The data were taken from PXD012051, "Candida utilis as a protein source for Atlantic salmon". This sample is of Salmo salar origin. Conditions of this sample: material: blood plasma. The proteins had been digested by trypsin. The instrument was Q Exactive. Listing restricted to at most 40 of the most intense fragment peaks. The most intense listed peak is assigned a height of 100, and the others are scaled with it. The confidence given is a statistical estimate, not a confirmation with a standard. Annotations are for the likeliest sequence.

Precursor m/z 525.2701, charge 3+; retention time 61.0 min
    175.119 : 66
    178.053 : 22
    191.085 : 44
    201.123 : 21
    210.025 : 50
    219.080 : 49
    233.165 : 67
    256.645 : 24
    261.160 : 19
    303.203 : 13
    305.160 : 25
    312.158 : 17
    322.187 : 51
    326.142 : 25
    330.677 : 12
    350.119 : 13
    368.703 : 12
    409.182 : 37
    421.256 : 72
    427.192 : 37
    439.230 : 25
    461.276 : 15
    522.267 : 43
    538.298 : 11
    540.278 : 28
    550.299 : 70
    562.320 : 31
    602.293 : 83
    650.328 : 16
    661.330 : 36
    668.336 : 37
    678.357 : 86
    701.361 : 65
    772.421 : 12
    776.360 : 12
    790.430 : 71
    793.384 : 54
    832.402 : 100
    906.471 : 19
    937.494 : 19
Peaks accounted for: 175.119: y1 | 322.187: y2 | 421.256: y3 | 550.299: y4 | 678.357: y5 | 793.384: y6 | 906.471: y7 | 326.142: b3 | 427.192: b4 | 540.278: b5 | 668.336: b6 | 305.160: y2-NH3 | 661.330: y5-NH3 | 330.677: y5-H2O²⁺ | 776.360: y6-NH3 | 409.182: b4-H2O | 522.267: b5-H2O | 650.328: b6-H2O | 439.230: internal-SHTI
Matches:
1. TSHTIQLDQEVFR: 0.75
2. another sequence or form: 0.25
Measured neutral mass: 1572.788 Da